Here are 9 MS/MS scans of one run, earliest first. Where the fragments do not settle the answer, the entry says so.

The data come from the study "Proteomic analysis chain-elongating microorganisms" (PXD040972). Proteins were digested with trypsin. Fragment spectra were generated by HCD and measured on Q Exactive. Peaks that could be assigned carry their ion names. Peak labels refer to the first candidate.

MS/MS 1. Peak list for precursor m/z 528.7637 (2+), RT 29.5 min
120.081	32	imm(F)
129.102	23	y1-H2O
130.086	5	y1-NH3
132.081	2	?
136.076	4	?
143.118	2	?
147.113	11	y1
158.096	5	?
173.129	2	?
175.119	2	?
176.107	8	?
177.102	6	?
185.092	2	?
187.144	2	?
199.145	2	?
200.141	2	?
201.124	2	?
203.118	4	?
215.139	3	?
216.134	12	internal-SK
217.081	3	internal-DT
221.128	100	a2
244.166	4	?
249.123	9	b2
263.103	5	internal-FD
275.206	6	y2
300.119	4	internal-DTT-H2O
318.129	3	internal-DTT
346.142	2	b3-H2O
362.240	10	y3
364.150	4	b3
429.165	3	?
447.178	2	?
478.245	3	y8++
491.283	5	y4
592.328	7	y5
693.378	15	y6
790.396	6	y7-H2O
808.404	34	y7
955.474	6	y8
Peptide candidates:
- TFDTTESKK - 99%

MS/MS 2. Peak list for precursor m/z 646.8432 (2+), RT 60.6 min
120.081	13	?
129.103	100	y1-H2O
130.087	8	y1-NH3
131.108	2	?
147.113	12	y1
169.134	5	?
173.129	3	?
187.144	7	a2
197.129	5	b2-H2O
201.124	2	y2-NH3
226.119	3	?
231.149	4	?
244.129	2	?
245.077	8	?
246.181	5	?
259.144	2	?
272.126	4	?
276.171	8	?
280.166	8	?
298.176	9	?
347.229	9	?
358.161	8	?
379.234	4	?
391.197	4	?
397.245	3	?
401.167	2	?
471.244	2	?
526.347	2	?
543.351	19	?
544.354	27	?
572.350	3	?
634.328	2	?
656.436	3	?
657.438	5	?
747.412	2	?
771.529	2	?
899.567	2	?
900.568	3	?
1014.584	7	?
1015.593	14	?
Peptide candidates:
- TIGM[Oxidation]VELN[Deamidated]SIAK - 25%

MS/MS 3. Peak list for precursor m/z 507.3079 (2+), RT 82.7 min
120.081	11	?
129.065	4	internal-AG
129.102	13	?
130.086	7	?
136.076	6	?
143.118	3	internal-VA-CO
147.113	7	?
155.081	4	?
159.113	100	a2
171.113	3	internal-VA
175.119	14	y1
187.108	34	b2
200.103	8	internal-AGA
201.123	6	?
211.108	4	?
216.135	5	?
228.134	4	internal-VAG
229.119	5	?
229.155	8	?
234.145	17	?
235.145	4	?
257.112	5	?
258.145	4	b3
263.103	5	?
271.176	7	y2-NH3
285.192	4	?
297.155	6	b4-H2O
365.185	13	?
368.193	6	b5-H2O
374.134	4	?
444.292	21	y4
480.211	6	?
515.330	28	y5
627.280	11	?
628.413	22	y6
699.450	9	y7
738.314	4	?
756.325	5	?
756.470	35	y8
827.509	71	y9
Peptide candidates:
- SVAGALAGVLR - 99%

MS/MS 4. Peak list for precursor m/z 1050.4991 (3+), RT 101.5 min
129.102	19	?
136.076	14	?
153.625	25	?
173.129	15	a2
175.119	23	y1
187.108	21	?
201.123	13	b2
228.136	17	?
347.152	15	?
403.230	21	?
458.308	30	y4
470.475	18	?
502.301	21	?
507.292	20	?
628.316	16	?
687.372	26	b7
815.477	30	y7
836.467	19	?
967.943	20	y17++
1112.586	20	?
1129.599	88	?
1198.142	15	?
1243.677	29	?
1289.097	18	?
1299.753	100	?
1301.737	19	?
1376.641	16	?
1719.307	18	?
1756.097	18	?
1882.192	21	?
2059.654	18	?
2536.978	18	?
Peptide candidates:
- VTNTSALEFHIDTDEAN[Deamidated]AC[Carbamidomethyl]EIKNDALVR via the M+2 peak - 40%
- VTN[Deamidated]TSALEFHIDTDEANAC[Carbamidomethyl]EIKNDALVR via the M+2 peak - 15%

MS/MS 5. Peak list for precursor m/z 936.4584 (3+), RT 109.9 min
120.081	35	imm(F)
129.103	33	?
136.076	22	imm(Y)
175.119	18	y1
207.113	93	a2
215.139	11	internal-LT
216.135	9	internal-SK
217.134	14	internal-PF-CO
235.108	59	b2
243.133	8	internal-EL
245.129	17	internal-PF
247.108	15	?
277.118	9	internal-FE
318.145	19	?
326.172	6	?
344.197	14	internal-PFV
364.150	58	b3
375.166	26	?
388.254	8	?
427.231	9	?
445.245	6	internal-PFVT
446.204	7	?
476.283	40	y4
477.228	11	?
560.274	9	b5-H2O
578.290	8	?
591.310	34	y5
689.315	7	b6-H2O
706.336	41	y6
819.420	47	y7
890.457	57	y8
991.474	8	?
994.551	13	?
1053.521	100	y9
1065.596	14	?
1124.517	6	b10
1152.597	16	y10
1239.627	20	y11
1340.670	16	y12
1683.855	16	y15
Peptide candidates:
- SFELTEDSSKPFVTSVYALDDSTIR - 99%

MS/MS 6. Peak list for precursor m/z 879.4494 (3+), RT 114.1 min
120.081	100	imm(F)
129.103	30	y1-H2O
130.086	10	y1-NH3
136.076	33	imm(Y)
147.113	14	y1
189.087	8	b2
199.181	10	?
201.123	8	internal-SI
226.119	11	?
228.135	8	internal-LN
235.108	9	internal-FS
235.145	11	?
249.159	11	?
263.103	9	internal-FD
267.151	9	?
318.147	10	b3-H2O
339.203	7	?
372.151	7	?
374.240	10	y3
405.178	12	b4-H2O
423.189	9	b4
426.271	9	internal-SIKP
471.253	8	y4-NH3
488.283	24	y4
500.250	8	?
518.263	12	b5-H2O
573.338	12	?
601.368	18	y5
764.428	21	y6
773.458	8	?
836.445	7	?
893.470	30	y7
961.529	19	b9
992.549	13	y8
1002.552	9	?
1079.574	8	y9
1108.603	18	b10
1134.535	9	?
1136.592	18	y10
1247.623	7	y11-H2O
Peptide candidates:
- STFSIKPTVFFDEGSVEYLNNLK via the M+1 peak - 99%

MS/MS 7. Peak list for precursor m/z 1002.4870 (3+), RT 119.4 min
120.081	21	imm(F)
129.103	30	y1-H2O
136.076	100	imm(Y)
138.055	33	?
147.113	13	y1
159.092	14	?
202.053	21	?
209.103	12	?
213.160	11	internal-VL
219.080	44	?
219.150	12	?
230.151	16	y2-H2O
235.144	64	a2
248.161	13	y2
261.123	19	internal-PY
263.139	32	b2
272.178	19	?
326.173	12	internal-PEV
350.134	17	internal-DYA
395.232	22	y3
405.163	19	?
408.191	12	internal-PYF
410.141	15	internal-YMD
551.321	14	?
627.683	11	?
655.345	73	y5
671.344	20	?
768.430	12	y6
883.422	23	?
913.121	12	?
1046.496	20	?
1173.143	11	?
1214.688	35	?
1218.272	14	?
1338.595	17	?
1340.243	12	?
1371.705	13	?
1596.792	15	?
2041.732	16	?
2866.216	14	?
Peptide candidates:
- VYMDYAATTYTKPEVLEEMIPYFTK via the M+2 peak - 90%

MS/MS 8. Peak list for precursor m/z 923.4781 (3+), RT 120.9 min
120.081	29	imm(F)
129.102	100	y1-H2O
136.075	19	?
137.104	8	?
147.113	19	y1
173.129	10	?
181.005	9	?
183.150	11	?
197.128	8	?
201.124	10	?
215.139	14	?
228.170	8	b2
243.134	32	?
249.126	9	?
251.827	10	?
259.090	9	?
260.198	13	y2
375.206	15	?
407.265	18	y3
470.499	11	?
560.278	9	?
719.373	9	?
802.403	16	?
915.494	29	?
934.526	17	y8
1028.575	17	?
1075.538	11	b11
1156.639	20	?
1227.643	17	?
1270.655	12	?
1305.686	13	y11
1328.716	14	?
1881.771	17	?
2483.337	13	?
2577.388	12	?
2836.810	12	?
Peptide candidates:
- KVTFADVAGADEEKEELAEIVDFLK via the M+2 peak - 90%

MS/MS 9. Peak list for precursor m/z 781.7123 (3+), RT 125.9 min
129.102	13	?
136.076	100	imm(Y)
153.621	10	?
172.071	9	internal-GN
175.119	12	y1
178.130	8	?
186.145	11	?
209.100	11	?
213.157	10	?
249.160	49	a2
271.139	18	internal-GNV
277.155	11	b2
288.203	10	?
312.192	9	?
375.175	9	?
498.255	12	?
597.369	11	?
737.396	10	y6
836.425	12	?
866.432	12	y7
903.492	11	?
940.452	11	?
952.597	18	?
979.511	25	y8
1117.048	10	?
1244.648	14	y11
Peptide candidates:
- YLGNVYLC[Carbamidomethyl]DAGHLEVQYTAR via the M+1 peak - 85%